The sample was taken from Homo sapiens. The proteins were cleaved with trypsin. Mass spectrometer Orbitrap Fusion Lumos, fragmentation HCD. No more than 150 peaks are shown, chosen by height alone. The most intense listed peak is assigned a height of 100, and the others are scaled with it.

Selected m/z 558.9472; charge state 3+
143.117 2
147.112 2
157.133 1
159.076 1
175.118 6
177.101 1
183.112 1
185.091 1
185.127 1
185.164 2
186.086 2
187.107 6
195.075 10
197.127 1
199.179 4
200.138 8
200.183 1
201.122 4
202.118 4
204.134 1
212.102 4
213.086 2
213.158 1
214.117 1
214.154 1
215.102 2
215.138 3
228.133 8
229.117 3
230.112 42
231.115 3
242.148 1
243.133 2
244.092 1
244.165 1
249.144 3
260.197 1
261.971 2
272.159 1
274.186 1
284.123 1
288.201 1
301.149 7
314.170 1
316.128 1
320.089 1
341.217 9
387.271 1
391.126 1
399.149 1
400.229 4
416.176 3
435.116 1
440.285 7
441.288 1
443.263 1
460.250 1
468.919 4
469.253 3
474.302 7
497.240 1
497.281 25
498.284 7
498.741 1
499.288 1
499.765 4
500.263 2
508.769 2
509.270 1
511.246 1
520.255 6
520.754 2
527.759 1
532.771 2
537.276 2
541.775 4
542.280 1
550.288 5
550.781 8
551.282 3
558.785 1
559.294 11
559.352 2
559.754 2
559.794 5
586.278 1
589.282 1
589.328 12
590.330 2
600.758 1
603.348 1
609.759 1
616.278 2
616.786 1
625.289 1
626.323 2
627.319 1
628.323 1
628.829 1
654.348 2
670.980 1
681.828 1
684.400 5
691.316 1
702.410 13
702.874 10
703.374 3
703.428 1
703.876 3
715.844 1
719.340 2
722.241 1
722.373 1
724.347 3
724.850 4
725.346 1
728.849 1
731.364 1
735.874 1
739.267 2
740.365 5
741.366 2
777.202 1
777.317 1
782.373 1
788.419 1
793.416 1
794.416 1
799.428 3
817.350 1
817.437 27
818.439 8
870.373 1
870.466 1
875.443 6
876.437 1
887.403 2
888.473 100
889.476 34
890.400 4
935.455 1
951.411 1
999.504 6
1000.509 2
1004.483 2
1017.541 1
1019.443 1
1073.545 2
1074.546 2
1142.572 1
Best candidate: [+57.0215]-VALVYGQM[+15.9949]NEPPGAR
Conf.: moderate, 70%
Also possible: other (very low, 30%)
Precursor neutral mass: 1673.820 Da
What each peak is: 175.118: y1 | 400.229: y4 | 497.281: y5 | 249.144: y5++ | 626.323: y6 | 740.365: y7 | 887.403: y8 | 724.347: y13++ | 228.133: b2 | 341.217: b3 | 440.285: b4 | 603.348: b5 | 788.419: b7 | 935.455: b8 | 870.373: y8-NH3 | 609.759: y11-NH3++ | 715.844: y13-NH3++ | 200.138: a2 | 441.288: b4 isotope | 498.284: y5 isotope | 499.288: y5 2nd isotope | 724.850: y13++ isotope | 725.346: y13++ 2nd isotope | 741.366: y7 isotope